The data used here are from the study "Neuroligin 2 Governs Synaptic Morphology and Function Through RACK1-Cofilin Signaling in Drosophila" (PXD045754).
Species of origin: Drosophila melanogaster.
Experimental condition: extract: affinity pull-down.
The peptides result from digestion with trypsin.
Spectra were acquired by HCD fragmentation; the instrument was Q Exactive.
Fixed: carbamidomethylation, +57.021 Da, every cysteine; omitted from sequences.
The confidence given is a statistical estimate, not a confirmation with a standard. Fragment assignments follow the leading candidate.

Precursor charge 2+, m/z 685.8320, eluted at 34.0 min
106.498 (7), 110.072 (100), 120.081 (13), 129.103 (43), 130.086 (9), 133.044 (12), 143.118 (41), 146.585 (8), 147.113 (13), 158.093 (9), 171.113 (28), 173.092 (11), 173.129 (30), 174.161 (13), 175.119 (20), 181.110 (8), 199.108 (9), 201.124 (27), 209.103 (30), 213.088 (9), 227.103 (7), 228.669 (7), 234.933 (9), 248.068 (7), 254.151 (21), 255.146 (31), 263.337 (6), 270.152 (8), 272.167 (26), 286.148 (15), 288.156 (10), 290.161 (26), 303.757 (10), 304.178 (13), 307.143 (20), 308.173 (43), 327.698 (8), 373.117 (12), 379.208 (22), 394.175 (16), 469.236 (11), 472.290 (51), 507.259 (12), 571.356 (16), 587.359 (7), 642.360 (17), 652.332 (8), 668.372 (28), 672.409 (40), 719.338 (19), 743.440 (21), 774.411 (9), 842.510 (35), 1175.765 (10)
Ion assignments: {"y1": 147.113, "y2": 307.143, "y3": 394.175, "y4": 507.259, "y6": 719.338, "b2": 171.113, "b3": 308.173, "b4": 379.208, "y1-H2O": 129.103, "y1-NH3": 130.086, "b3-H2O": 290.161, "a2": 143.118, "int(CPD)": 373.117, "imm(H)": 110.072, "imm(C(cam))": 133.044}
Possible identities:
  AVHALCPDLSCK (prob. 99%)
Mods: only the fixed ones
Monoisotopic mass: 1369.6482 Da
Mass error: +0.9 ppm
Explained intensity: 40%
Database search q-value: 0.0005
Organism: Drosophila melanogaster
Precursor neutral mass: 1369.649 Da